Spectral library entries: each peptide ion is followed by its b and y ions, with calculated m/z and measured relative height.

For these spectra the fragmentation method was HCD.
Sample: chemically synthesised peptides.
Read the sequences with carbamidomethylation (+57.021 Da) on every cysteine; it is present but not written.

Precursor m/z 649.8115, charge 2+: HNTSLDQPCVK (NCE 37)
147.113 17 "y1"
246.181 15 "y2"
252.109 75 "b2"
277.140 1 "b5 2+"
334.654 5 "b6 2+"
353.157 9 "b3"
406.212 19 "y3"
440.189 10 "b4"
503.265 100 "y4"
553.273 11 "b5"
631.323 10 "y5"
668.300 29 "b6"
746.350 12 "y6"
796.358 38 "b7"
859.434 5 "y7"
946.466 11 "y8"
1047.514 14 "y9"
1053.442 4 "b9"
1161.557 16 "y10"

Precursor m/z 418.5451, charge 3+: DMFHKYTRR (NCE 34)
175.119 39 "y1"
247.075 8 "b2"
298.169 7 "y4 2+"
362.217 30 "y5 2+"
430.746 71 "y6 2+"
432.268 2 "y3"
504.280 100 "y7 2+"
569.801 7 "y8 2+"
595.331 6 "y4"
723.426 5 "y5"

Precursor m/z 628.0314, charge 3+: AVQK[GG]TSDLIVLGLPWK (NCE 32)
147.113 9 "y1"
171.113 12 "b2"
299.171 5 "b3"
333.192 9 "y2"
406.755 2 "y7 2+"
422.712 3 "b7 2+"
430.245 100 "y3"
479.254 5 "b8 2+"
535.796 3 "b9 2+"
541.309 4 "b4"
543.329 11 "y4"
585.330 3 "b10 2+"
600.350 82 "y5"
642.357 4 "b5"
713.434 63 "y6"
729.389 2 "b6"
812.503 54 "y7"
844.416 12 "b7"
856.491 2 "y14 2+"
925.587 9 "y8"
957.500 38 "b8"
1070.584 22 "b9"
1169.652 8 "b10"
1240.730 1 "y11"
1341.778 2 "y12"

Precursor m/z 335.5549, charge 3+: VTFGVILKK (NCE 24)
147.113 9 "y1"
201.123 16 "b2"
251.192 3 "y4 2+"
275.208 14 "y2"
300.726 3 "y5 2+"
329.237 9 "y6 2+"
388.292 20 "y3"
402.771 68 "y7 2+"
405.213 8 "b4"
453.295 49 "y8 2+"
501.376 31 "y4"
504.282 3 "b5"
600.444 14 "y5"
657.466 100 "y6"
804.534 8 "y7"

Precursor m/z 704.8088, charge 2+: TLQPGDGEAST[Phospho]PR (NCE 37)
175.119 9 "y1"
215.139 20 "b2"
272.172 100 "y2"
343.198 5 "b3"
533.714 4 "y10 2+"
611.255 7 "y5"
669.320 4 "b7"
797.319 11 "y7"
912.346 2 "y8"
1066.420 13 "y10"

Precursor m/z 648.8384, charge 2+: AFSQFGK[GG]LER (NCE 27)
175.119 14 "y1"
219.113 38 "b2"
304.162 13 "y2"
306.145 14 "b3"
358.706 2 "y5 2+"
417.246 16 "y3"
432.240 8 "y6 2+"
434.203 10 "b4"
496.270 6 "y7 2+"
539.786 61 "y8 2+"
581.272 8 "b5"
613.320 12 "y9 2+"
659.383 10 "y4"
716.405 88 "y5"
863.473 100 "y6"
880.431 5 "b7"
991.532 24 "y7"
993.515 3 "b8"
1078.564 69 "y8"
1122.558 4 "b9"

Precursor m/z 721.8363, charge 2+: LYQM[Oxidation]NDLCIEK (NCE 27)
147.113 19 "y1"
276.155 31 "y2"
277.155 32 "b2"
389.239 20 "y3"
405.213 23 "b3"
519.733 3 "y8 2+"
549.270 37 "y4"
552.249 11 "b4"
583.763 100 "y9 2+"
662.354 23 "y5"
665.294 55 "y10 2+"
666.292 3 "b5"
777.381 18 "y6"
781.319 6 "b6"
891.424 45 "y7"
894.403 4 "b7"
1038.459 62 "y8"
1054.433 4 "b8"
1166.518 40 "y9"
1167.517 17 "b9"
1296.560 3 "b10"
1329.581 4 "y10"

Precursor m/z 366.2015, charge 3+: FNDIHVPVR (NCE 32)
175.119 29 "y1"
186.124 4 "y3 2+"
262.119 4 "b2"
274.187 6 "y2"
304.187 30 "y5 2+"
314.148 2 "b5 2+"
360.729 6 "y6 2+"
371.240 100 "y3"
377.146 10 "b3"
418.243 3 "y7 2+"
470.309 49 "y4"
475.264 3 "y8 2+"
607.367 37 "y5"
627.289 2 "b5"
720.452 5 "y6"
835.478 1 "y7"

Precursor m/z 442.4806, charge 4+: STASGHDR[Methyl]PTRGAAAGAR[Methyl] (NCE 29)
189.087 6 "b2"
189.135 2 "y1"
371.220 11 "y11 3+"
455.248 2 "y13 3+"
471.267 3 "y10 2+"
474.255 9 "y14 3+"
503.266 37 "y15 3+"
526.945 100 "y16 3+"
556.326 3 "y11 2+"
560.628 13 "y17 3+"
587.326 1 "y7"

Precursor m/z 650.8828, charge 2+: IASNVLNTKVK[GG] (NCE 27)
185.128 23 "b2"
261.156 33 "y1"
272.160 6 "b3"
360.224 14 "y2"
386.203 10 "b4"
458.285 3 "y7 2+"
485.272 31 "b5"
488.319 10 "y3"
515.306 2 "y8 2+"
558.822 16 "y9 2+"
589.367 20 "y4"
594.341 9 "y10 2+"
598.356 6 "b6"
703.410 60 "y5"
712.399 3 "b7"
816.494 100 "y6"
915.562 20 "y7"
941.541 3 "b9"
1029.605 9 "y8"
1040.610 15 "b10"
1116.637 22 "y9"
1187.674 7 "y10"

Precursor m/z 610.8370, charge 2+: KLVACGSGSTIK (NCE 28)
147.113 18 "y1"
242.186 17 "b2"
260.197 5 "y2"
341.255 17 "b3"
361.245 2 "y3"
405.195 2 "y8 2+"
412.292 10 "b4"
505.298 3 "y5"
572.323 6 "b5"
592.330 3 "y6"
649.352 20 "y7"
773.397 4 "b8"
809.382 37 "y8"
860.429 3 "b9"
880.419 82 "y9"
961.477 23 "b10"
979.488 100 "y10"
1074.561 17 "b11"
1092.572 44 "y11"

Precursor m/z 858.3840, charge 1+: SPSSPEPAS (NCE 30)
185.092 11 "b2"
274.140 100 "y3"
359.156 24 "b4"
500.235 66 "y5"
585.251 58 "b6"
587.267 10 "y6"
753.341 12 "b8"
771.352 9 "y8"

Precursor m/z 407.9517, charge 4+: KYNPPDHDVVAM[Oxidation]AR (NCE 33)
136.074 8 "Y immonium"
175.119 18 "y1"
232.618 4 "y4 2+"
246.156 27 "y2"
292.166 4 "b2"
393.191 26 "y3"
406.208 13 "b3"
426.704 7 "b7 2+"
457.729 3 "y8 2+"
464.229 35 "y4"
484.217 100 "b8 2+"
503.261 2 "b4"
533.751 24 "b9 2+"
563.769 3 "y10 2+"
583.285 4 "b10 2+"
612.296 1 "y11 2+"
618.804 1 "b11 2+"
715.341 5 "b6"
777.392 1 "y7"
967.427 2 "b8"

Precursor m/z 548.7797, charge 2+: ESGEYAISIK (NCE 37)
147.113 56 "y1"
217.082 8 "b2"
260.197 26 "y2"
274.103 15 "b3"
347.229 100 "y3"
347.710 3 "y6 2+"
403.146 2 "b4"
460.313 41 "y4"
531.350 58 "y5"
694.413 46 "y6"
823.456 4 "y7"
880.477 13 "y8"
967.509 5 "y9"